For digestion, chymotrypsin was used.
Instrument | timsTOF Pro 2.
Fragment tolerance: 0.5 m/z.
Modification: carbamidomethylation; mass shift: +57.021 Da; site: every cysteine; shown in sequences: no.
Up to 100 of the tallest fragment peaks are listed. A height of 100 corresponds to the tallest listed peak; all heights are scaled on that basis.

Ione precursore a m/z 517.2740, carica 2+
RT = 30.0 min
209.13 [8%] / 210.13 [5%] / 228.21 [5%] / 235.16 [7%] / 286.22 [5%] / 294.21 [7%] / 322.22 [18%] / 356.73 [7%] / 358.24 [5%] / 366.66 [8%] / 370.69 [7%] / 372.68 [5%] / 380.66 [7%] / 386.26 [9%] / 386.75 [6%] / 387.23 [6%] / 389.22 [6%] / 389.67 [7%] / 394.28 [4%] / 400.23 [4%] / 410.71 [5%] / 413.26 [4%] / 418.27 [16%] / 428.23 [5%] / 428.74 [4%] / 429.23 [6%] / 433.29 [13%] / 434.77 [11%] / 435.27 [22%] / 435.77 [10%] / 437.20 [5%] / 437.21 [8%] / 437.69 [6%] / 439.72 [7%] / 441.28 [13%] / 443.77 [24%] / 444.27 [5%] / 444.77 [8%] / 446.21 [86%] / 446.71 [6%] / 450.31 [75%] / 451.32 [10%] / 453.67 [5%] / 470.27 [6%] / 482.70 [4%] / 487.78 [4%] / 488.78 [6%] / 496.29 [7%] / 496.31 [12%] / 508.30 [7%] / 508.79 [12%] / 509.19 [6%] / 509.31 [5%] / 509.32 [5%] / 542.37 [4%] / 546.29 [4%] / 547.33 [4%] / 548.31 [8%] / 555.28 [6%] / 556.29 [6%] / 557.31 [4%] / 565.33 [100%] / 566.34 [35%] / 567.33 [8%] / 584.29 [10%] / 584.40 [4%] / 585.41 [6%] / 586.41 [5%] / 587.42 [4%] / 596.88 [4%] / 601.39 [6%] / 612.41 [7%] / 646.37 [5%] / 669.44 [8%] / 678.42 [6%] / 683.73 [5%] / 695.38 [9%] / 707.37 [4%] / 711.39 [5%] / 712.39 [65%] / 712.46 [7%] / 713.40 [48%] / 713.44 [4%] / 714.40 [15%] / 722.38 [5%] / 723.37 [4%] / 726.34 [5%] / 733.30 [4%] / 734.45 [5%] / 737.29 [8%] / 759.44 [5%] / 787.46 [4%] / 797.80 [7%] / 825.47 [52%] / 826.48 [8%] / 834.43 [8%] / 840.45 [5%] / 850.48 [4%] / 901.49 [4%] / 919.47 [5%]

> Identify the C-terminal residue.
Phenylalanine (F)

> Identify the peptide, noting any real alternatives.
[-17.0265]-QPLFDKRF (near certain)

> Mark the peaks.
209.13 = b2; 294.21 = a3; 322.22 = y2 or b3; 433.29 = y3-NH3; 434.77 = b7++; 441.28 = a4; 450.31 = y3; 451.32 = y3 13C; 548.31 = y4-NH3; 565.33 = y4; 566.34 = y4 13C; 584.29 = b5; 695.38 = b6-NH3 or y5-NH3; 712.39 = y5; 825.47 = y6; 826.48 = y6 13C; 850.48 = b7-H2O

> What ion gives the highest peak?
m/z 565.33 = y4; the last 4 residues (DKRF), charge 1+.

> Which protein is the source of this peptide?
Nucleosome assembly protein 1-like 1 (NAP1L1, P55209), residues 111 to 118.

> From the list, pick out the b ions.
b2, b5 and b7.